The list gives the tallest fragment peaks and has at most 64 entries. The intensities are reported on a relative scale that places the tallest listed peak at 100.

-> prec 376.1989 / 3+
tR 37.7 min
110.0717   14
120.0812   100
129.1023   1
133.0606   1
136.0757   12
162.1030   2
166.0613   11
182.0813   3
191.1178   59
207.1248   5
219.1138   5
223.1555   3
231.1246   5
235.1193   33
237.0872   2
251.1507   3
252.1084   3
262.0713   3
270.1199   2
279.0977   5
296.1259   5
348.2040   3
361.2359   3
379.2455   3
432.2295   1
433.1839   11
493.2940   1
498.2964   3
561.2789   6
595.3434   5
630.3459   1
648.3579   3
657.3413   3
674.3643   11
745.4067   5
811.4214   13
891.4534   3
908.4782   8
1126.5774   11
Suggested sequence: AFPHIKHNY
Confidence in the match: 99%
PTMs: none
Chemical formula: C54H75N15O12
Calculated monoisotopic mass: 1125.5720 Da
Precursor error: +2.6 ppm
Explained intensity: 87%
Bond coverage: 7 of 8
Protein: X-ray repair cross-complementing protein 5 (XRCC5, P13010)
Location: 408-416
Taxon: Homo sapiens
Precursor neutral mass: 1125.575 Da
Residues the ladder does not order: A1-F2
Ions assigned:
110.0717   14 <immonium H>
120.0812   100 <immonium F>
129.1023   1 <unknown>
133.0606   1 <unknown>
136.0757   12 <immonium Y>
162.1030   2 <unknown>
166.0613   11 <unknown>
182.0813   3 <y1>
191.1178   59 <a2>
207.1248   5 <internal PH-CO>
219.1138   5 <b2>
223.1555   3 <internal HI-CO>
231.1246   5 <unknown>
235.1193   33 <internal PH>
237.0872   2 <unknown>
251.1507   3 <internal HI>
252.1084   3 <internal HN>
262.0713   3 <unknown>
270.1199   2 <unknown>
279.0977   5 <y2-NH3>
296.1259   5 <y2>
348.2040   3 <internal PHI>
361.2359   3 <unknown>
379.2455   3 <internal HIK>
432.2295   1 <unknown>
433.1839   11 <y3>
493.2940   1 <unknown>
498.2964   3 <unknown>
561.2789   6 <y4>
595.3434   5 <unknown>
630.3459   1 <unknown>
648.3579   3 <unknown>
657.3413   3 <y5-NH3>
674.3643   11 <y5>
745.4067   5 <unknown>
811.4214   13 <y6>
891.4534   3 <y7-NH3>
908.4782   8 <y7>
1126.5774   11 <parent>

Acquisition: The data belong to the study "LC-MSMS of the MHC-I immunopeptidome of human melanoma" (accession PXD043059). Material from Homo sapiens was analysed. Conditions of this sample: extract: MHC class I immunoprecipitated peptides. The peptides went into the measurement without being digested by a protease. Data acquired on orbitrap.